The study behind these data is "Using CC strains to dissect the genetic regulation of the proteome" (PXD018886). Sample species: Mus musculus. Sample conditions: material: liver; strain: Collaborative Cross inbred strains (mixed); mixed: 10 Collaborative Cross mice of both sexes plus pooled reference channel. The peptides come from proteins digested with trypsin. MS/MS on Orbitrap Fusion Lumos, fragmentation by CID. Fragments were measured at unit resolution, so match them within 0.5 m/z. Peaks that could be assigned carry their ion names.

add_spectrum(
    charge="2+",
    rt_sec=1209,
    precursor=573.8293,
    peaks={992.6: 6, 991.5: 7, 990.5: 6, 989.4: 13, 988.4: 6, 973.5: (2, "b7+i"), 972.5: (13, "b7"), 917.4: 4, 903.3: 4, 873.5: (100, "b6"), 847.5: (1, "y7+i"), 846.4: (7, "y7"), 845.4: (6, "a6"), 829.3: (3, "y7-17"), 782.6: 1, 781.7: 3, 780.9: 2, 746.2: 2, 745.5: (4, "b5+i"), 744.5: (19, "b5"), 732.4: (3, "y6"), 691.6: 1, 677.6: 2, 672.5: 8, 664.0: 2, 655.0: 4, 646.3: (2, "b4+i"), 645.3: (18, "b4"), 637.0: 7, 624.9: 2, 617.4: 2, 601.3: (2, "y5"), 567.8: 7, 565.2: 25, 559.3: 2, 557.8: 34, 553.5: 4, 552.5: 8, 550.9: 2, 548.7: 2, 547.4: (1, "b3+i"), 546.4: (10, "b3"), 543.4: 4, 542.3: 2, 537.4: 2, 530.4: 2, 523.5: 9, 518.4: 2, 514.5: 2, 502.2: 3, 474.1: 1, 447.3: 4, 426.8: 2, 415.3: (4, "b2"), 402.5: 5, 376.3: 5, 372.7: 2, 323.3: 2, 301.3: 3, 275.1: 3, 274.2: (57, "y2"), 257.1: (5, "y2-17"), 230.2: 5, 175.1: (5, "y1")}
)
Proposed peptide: (+229.16)-ANMVVEVR, 99%
Formula: C46[13C]4H88N13[15N]O14S | Calculated monoisotopic mass: 1145.6430 Da | Precursor error: +0.9 ppm | Bond coverage: 7 of 7 | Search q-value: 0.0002 | Protein match: Protein transport protein Sec16A (Sec16a, E9QAT4) | Taxon: Mus musculus | Measured neutral mass: 1145.644 Da